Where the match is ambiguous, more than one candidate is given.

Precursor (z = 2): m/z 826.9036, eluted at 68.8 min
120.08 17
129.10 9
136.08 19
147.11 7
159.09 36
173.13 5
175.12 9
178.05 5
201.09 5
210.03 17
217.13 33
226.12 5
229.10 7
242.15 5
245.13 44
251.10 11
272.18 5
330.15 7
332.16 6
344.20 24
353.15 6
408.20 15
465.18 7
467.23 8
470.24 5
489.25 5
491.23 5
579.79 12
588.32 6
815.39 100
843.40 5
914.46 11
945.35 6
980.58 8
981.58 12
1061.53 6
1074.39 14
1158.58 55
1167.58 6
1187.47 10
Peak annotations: y1 175.12; y7 815.39; y7++ 408.20; y8 914.46; y9 1061.53; y10 1158.58; y10++ 579.79; b2 251.10; b3-H2O 330.15; int. PF-CO 217.13; int. PF 245.13; int. SPF 332.16; int. PFV 344.20; int. PFPF 489.25; int. PFPFV 588.32; imm F 120.08; imm Y 136.08
Interpretation: YSPFPFVPPSETER
Conf.: 90%
Bonds covered: 6 of 13 | Protein: Peptide-N-glycosidase F N-terminal domain-containing protein (PLOB_00022322, A0ABN8RQ72) | Position in protein: 576-589 | Observed mass: 1651.793 Da

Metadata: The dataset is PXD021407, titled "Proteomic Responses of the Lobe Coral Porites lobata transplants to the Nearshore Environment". Organism: Porites lobata. Conditions of this sample: material: coral fragment; extract: host S9 post-mitochondrial protein fraction, tryptic digest. Proteolysis: trypsin. The spectra come from Q Exactive, and fragmentation was by HCD.